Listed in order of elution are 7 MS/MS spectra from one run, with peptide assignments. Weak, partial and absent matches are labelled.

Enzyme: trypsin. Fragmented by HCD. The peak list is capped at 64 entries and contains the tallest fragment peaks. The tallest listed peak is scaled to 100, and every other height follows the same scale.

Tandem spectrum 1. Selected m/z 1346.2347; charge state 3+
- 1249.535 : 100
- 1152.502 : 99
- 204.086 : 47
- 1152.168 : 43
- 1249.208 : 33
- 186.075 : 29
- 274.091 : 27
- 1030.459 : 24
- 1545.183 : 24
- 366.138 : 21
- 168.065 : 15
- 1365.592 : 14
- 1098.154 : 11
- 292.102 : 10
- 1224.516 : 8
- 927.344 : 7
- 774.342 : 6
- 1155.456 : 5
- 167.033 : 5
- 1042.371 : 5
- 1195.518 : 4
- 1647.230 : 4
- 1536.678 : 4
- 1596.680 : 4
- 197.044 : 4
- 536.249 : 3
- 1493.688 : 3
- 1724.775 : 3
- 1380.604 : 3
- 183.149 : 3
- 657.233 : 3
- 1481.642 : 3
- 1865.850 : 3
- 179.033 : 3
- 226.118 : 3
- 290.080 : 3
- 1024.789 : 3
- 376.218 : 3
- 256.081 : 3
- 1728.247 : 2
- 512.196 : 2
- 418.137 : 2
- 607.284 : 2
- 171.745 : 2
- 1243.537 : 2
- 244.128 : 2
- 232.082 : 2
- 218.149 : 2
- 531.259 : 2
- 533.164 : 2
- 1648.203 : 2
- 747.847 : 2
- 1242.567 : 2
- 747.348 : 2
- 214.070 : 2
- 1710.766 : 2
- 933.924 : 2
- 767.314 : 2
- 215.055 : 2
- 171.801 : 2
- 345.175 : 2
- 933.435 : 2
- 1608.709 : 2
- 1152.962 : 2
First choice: KLC(cam)EQDSTFDGVTDKPILDC(cam)C(cam)AC(cam)GTAK, carrying O-linked sugar of composition HexNAc1Hex1NeuAc2 (+947.323 Da) at an undetermined site (strong)
Annotation:
- 1249.535 : 100 (none)
- 1152.502 : 99 (none)
- 204.086 : 47 (oxonium HexNAc)
- 1152.168 : 43 (none)
- 1249.208 : 33 (none)
- 186.075 : 29 (oxonium HexNAc-H2O)
- 274.091 : 27 (oxonium NeuAc-H2O)
- 1030.459 : 24 (Y0 3+)
- 1545.183 : 24 (Y0 2+)
- 366.138 : 21 (oxonium HexHexNAc)
- 168.065 : 15 (oxonium HexNAc-2H2O)
- 1365.592 : 14 (y12)
- 1098.154 : 11 (Y1 3+)
- 292.102 : 10 (oxonium NeuAc)
- 1224.516 : 8 (b10)
- 927.344 : 7 (y8)
- 774.342 : 6 (b6)
- 1155.456 : 5 (y10)
- 167.033 : 5 (none)
- 1042.371 : 5 (y9)
- 1195.518 : 4 (none)
- 1647.230 : 4 (none)
- 1536.678 : 4 (none)
- 1596.680 : 4 (b14)
- 197.044 : 4 (none)
- 536.249 : 3 (y5)
- 1493.688 : 3 (y13)
- 1724.775 : 3 (b15)
- 1380.604 : 3 (b12)
- 183.149 : 3 (none)
- 657.233 : 3 (oxonium HexHexNAcNeuAc)
- 1481.642 : 3 (b13)
- 1865.850 : 3 (y17)
- 179.033 : 3 (none)
- 226.118 : 3 (none)
- 290.080 : 3 (int. C(cam)E)
- 1024.789 : 3 (none)
- 376.218 : 3 (y4)
- 256.081 : 3 (none)
- 1728.247 : 2 (none)
- 512.196 : 2 (none)
- 418.137 : 2 (int. C(cam)EQ)
- 607.284 : 2 (y6)
- 171.745 : 2 (none)
- 1243.537 : 2 (none)
- 244.128 : 2 (int. DK)
- 232.082 : 2 (none)
- 218.149 : 2 (y2)
- 531.259 : 2 (b4)
- 533.164 : 2 (int. C(cam)EQD)
- 1648.203 : 2 (none)
- 747.847 : 2 (y13 2+ isotope)
- 1242.567 : 2 (none)
- 747.348 : 2 (y13 2+)
- 214.070 : 2 (none)
- 1710.766 : 2 (none)
- 933.924 : 2 (none)
- 767.314 : 2 (y7)
- 215.055 : 2 (none)
- 171.801 : 2 (none)
- 345.175 : 2 (int. TDK)
- 933.435 : 2 (y17 2+)
- 1608.709 : 2 (y14)
- 1152.962 : 2 (none)

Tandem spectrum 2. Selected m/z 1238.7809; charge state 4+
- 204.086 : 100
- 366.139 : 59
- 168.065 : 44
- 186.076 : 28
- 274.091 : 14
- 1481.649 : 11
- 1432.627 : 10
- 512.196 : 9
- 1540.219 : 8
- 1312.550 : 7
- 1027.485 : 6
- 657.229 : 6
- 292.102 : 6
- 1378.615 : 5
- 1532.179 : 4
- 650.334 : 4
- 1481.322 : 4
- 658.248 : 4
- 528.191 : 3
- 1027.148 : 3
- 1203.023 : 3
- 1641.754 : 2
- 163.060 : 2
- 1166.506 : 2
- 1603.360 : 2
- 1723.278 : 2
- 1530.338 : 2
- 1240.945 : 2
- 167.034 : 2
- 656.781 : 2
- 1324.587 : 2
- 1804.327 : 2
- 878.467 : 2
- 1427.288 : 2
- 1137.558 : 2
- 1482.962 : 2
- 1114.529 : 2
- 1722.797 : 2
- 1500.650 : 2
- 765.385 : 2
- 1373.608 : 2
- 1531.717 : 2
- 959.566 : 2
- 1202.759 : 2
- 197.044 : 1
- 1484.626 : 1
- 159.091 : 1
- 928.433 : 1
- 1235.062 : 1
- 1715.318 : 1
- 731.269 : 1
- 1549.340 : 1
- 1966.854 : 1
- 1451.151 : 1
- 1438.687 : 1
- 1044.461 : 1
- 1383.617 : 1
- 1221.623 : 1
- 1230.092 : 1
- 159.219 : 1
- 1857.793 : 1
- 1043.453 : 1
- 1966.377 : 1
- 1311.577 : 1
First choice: AEIHGGSLINLTWTAPGDDYDHGTAHK plus an N-glycan near 2076 Da; its composition is open (strong)
Annotation:
- 204.086 : 100 (oxonium HexNAc)
- 366.139 : 59 (oxonium HexHexNAc)
- 168.065 : 44 (oxonium HexNAc-2H2O)
- 186.076 : 28 (oxonium HexNAc-H2O)
- 274.091 : 14 (oxonium NeuAc-H2O)
- 1481.649 : 11 (none)
- 1432.627 : 10 (none)
- 512.196 : 9 (none)
- 1540.219 : 8 (Y1 2+)
- 1312.550 : 7 (y12)
- 1027.485 : 6 (Y1 3+ isotope)
- 657.229 : 6 (oxonium HexHexNAcNeuAc)
- 292.102 : 6 (oxonium NeuAc)
- 1378.615 : 5 (none)
- 1532.179 : 4 (none)
- 650.334 : 4 (y6)
- 1481.322 : 4 (none)
- 658.248 : 4 (none)
- 528.191 : 3 (oxonium Hex2HexNAc)
- 1027.148 : 3 (Y1 3+)
- 1203.023 : 3 (none)
- 1641.754 : 2 (Y2 2+)
- 163.060 : 2 (none)
- 1166.506 : 2 (none)
- 1603.360 : 2 (none)
- 1723.278 : 2 (none)
- 1530.338 : 2 (none)
- 1240.945 : 2 (none)
- 167.034 : 2 (none)
- 656.781 : 2 (y12 2+)
- 1324.587 : 2 (none)
- 1804.327 : 2 (none)
- 878.467 : 2 (b9)
- 1427.288 : 2 (none)
- 1137.558 : 2 (none)
- 1482.962 : 2 (none)
- 1114.529 : 2 (none)
- 1722.797 : 2 (Y3 2+)
- 1500.650 : 2 (none)
- 765.385 : 2 (b8)
- 1373.608 : 2 (none)
- 1531.717 : 2 (none)
- 959.566 : 2 (none)
- 1202.759 : 2 (none)
- 197.044 : 1 (none)
- 1484.626 : 1 (y14)
- 159.091 : 1 (W immonium)
- 928.433 : 1 (y8)
- 1235.062 : 1 (none)
- 1715.318 : 1 (none)
- 731.269 : 1 (none)
- 1549.340 : 1 (none)
- 1966.854 : 1 (none)
- 1451.151 : 1 (none)
- 1438.687 : 1 (Y0 2+)
- 1044.461 : 1 (y9 isotope)
- 1383.617 : 1 (none)
- 1221.623 : 1 (none)
- 1230.092 : 1 (none)
- 159.219 : 1 (none)
- 1857.793 : 1 (none)
- 1043.453 : 1 (y9)
- 1966.377 : 1 (none)
- 1311.577 : 1 (none)

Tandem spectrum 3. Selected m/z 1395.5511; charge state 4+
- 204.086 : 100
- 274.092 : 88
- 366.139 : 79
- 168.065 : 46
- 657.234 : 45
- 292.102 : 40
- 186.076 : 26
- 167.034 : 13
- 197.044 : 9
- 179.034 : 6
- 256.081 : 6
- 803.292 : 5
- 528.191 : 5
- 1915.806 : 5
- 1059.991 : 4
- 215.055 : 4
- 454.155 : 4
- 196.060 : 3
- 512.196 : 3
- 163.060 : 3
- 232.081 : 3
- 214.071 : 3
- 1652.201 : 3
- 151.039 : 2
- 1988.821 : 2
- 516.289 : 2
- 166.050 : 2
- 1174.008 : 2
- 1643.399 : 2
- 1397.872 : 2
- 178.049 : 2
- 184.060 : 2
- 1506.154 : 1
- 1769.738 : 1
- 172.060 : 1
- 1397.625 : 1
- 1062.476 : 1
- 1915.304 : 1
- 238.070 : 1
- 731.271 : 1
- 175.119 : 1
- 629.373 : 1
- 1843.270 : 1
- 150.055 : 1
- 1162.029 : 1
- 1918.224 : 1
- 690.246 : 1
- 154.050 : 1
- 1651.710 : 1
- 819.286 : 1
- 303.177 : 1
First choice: no reliable match

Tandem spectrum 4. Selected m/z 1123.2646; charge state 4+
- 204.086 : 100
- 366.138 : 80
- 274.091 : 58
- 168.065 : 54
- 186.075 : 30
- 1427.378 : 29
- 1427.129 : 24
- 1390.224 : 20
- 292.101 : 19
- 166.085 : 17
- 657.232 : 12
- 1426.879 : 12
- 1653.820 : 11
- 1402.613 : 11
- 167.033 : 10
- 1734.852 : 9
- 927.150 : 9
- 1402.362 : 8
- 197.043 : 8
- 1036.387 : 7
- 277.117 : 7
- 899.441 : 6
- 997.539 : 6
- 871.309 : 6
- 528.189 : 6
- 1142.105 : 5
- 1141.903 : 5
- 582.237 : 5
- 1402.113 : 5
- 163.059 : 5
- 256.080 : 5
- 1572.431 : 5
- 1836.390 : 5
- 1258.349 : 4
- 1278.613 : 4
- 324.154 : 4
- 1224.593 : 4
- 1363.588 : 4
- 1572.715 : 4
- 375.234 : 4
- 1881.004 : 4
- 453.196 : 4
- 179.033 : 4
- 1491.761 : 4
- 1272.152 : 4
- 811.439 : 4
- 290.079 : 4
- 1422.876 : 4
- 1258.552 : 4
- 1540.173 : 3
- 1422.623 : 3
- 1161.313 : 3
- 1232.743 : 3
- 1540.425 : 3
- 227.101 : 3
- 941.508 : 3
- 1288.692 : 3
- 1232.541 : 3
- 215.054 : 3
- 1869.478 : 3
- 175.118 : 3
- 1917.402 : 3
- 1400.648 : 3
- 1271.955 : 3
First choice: unidentified

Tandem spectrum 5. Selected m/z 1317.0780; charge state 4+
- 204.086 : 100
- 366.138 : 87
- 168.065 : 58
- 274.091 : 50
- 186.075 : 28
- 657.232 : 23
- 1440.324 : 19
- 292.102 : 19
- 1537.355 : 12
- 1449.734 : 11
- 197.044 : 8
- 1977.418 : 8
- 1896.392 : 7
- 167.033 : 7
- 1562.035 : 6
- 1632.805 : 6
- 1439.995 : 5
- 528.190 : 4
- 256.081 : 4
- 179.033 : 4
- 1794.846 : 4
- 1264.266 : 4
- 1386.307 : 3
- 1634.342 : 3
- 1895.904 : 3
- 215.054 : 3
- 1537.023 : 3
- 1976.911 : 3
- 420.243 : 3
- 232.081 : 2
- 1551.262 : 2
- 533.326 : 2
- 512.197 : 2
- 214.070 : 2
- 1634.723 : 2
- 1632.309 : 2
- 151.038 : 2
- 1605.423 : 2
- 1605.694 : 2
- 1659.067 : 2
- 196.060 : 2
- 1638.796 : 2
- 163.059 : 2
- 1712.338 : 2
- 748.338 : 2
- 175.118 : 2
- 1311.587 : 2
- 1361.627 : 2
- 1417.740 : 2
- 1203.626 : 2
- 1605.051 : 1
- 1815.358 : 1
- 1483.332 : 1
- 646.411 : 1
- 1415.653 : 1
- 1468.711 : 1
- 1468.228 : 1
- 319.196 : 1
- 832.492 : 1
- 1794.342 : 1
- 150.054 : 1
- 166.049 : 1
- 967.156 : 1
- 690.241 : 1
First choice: M(ox)VSHHNLTTGATLINEQWLLTTAK plus an N-glycan near 2570 Da; its composition is open (strong)
Annotation:
- 204.086 : 100 (oxonium HexNAc)
- 366.138 : 87 (oxonium HexHexNAc)
- 168.065 : 58 (oxonium HexNAc-2H2O)
- 274.091 : 50 (oxonium NeuAc-H2O)
- 186.075 : 28 (oxonium HexNAc-H2O)
- 657.232 : 23 (oxonium HexHexNAcNeuAc)
- 1440.324 : 19 (none)
- 292.102 : 19 (oxonium NeuAc)
- 1537.355 : 12 (none)
- 1449.734 : 11 (Y1 2+)
- 197.044 : 8 (none)
- 1977.418 : 8 (none)
- 1896.392 : 7 (none)
- 167.033 : 7 (none)
- 1562.035 : 6 (none)
- 1632.805 : 6 (Y3 2+ isotope)
- 1439.995 : 5 (none)
- 528.190 : 4 (oxonium Hex2HexNAc)
- 256.081 : 4 (none)
- 179.033 : 4 (none)
- 1794.846 : 4 (Y5 2+ isotope)
- 1264.266 : 4 (none)
- 1386.307 : 3 (none)
- 1634.342 : 3 (none)
- 1895.904 : 3 (none)
- 215.054 : 3 (none)
- 1537.023 : 3 (none)
- 1976.911 : 3 (none)
- 420.243 : 3 (y4)
- 232.081 : 2 (none)
- 1551.262 : 2 (Y2 2+)
- 533.326 : 2 (y5)
- 512.197 : 2 (none)
- 214.070 : 2 (none)
- 1634.723 : 2 (none)
- 1632.309 : 2 (Y3 2+)
- 151.038 : 2 (none)
- 1605.423 : 2 (none)
- 1605.694 : 2 (none)
- 1659.067 : 2 (none)
- 196.060 : 2 (none)
- 1638.796 : 2 (none)
- 163.059 : 2 (none)
- 1712.338 : 2 (none)
- 748.338 : 2 (none)
- 175.118 : 2 (none)
- 1311.587 : 2 (none)
- 1361.627 : 2 (none)
- 1417.740 : 2 (none)
- 1203.626 : 2 (y10)
- 1605.051 : 1 (none)
- 1815.358 : 1 (none)
- 1483.332 : 1 (none)
- 646.411 : 1 (y6)
- 1415.653 : 1 (none)
- 1468.711 : 1 (none)
- 1468.228 : 1 (none)
- 319.196 : 1 (y3)
- 832.492 : 1 (y7)
- 1794.342 : 1 (Y5 2+)
- 150.054 : 1 (none)
- 166.049 : 1 (none)
- 967.156 : 1 (none)
- 690.241 : 1 (none)

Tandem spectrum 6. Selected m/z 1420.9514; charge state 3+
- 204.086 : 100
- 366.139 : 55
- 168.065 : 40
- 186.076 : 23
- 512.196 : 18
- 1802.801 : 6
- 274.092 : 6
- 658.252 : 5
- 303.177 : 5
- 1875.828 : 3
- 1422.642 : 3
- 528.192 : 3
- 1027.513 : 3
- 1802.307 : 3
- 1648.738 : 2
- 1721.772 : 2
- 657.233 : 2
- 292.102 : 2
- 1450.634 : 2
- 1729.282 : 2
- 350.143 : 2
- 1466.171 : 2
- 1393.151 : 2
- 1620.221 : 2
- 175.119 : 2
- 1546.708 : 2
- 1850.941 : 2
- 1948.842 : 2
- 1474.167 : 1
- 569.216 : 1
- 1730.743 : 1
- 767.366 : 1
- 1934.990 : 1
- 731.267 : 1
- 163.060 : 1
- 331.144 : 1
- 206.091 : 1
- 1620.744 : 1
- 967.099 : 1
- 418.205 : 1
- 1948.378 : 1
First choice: GLC(cam)VLSVGANLTTFDGAR carrying about 2409 Da of N-glycan of unsettled composition, taking the precursor as the M+1 isotope peak (strong)
Annotation:
- 204.086 : 100 (oxonium HexNAc)
- 366.139 : 55 (oxonium HexHexNAc)
- 168.065 : 40 (oxonium HexNAc-2H2O)
- 186.076 : 23 (oxonium HexNAc-H2O)
- 512.196 : 18 (oxonium HexHexNAcFuc)
- 1802.801 : 6 (none)
- 274.092 : 6 (oxonium NeuAc-H2O)
- 658.252 : 5 (none)
- 303.177 : 5 (y3)
- 1875.828 : 3 (none)
- 1422.642 : 3 (none)
- 528.192 : 3 (oxonium Hex2HexNAc)
- 1027.513 : 3 (Y1 2+)
- 1802.307 : 3 (none)
- 1648.738 : 2 (none)
- 1721.772 : 2 (none)
- 657.233 : 2 (oxonium HexHexNAcNeuAc)
- 292.102 : 2 (oxonium NeuAc)
- 1450.634 : 2 (none)
- 1729.282 : 2 (none)
- 350.143 : 2 (none)
- 1466.171 : 2 (none)
- 1393.151 : 2 (none)
- 1620.221 : 2 (none)
- 175.119 : 2 (y1)
- 1546.708 : 2 (none)
- 1850.941 : 2 (Y0)
- 1948.842 : 2 (none)
- 1474.167 : 1 (none)
- 569.216 : 1 (none)
- 1730.743 : 1 (none)
- 767.366 : 1 (y7)
- 1934.990 : 1 (none)
- 731.267 : 1 (none)
- 163.060 : 1 (none)
- 331.144 : 1 (b3)
- 206.091 : 1 (none)
- 1620.744 : 1 (none)
- 967.099 : 1 (none)
- 418.205 : 1 (y4)
- 1948.378 : 1 (none)

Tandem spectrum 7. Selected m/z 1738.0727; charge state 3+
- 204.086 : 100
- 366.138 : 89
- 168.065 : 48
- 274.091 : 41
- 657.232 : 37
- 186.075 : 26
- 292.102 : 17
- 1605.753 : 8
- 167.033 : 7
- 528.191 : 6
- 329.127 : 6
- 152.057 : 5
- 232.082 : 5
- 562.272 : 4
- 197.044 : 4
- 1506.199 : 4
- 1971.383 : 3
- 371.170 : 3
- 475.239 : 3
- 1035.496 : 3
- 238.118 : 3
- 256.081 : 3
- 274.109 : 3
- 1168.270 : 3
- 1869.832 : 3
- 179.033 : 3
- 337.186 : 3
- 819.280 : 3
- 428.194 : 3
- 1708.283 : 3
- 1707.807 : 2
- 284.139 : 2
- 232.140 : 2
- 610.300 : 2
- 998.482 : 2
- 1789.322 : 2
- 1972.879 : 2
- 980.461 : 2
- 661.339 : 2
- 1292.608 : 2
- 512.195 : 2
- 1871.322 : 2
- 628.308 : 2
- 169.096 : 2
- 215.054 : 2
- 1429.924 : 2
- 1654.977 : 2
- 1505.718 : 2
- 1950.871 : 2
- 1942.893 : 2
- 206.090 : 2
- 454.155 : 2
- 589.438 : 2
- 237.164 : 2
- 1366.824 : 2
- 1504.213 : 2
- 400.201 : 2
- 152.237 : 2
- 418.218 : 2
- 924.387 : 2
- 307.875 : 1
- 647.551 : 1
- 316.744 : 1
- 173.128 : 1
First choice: SIPAC(cam)VPWSPYLFQPNDTC(cam)IVSGWGR carrying about 2205 Da of N-glycan of unsettled composition (strong)
Annotation:
- 204.086 : 100 (oxonium HexNAc)
- 366.138 : 89 (oxonium HexHexNAc)
- 168.065 : 48 (oxonium HexNAc-2H2O)
- 274.091 : 41 (oxonium NeuAc-H2O)
- 657.232 : 37 (oxonium HexHexNAcNeuAc)
- 186.075 : 26 (oxonium HexNAc-H2O)
- 292.102 : 17 (oxonium NeuAc)
- 1605.753 : 8 (Y1 2+)
- 167.033 : 7 (none)
- 528.191 : 6 (oxonium Hex2HexNAc)
- 329.127 : 6 (int. PAC(cam))
- 152.057 : 5 (none)
- 232.082 : 5 (none)
- 562.272 : 4 (y5)
- 197.044 : 4 (none)
- 1506.199 : 4 (none)
- 1971.383 : 3 (none)
- 371.170 : 3 (int. PWS)
- 475.239 : 3 (y4)
- 1035.496 : 3 (y9)
- 238.118 : 3 (none)
- 256.081 : 3 (none)
- 274.109 : 3 (none)
- 1168.270 : 3 (none)
- 1869.832 : 3 (none)
- 179.033 : 3 (none)
- 337.186 : 3 (none)
- 819.280 : 3 (none)
- 428.194 : 3 (int. PAC(cam)V)
- 1708.283 : 3 (none)
- 1707.807 : 2 (none)
- 284.139 : 2 (int. PW)
- 232.140 : 2 (y2)
- 610.300 : 2 (b6-H2O)
- 998.482 : 2 (b9)
- 1789.322 : 2 (none)
- 1972.879 : 2 (none)
- 980.461 : 2 (b9-H2O)
- 661.339 : 2 (y6)
- 1292.608 : 2 (none)
- 512.195 : 2 (none)
- 1871.322 : 2 (none)
- 628.308 : 2 (b6)
- 169.096 : 2 (int. PA)
- 215.054 : 2 (none)
- 1429.924 : 2 (none)
- 1654.977 : 2 (none)
- 1505.718 : 2 (none)
- 1950.871 : 2 (none)
- 1942.893 : 2 (none)
- 206.090 : 2 (none)
- 454.155 : 2 (none)
- 589.438 : 2 (none)
- 237.164 : 2 (none)
- 1366.824 : 2 (none)
- 1504.213 : 2 (Y0 2+)
- 400.201 : 2 (none)
- 152.237 : 2 (none)
- 418.218 : 2 (y3)
- 924.387 : 2 (none)
- 307.875 : 1 (none)
- 647.551 : 1 (none)
- 316.744 : 1 (none)
- 173.128 : 1 (a2)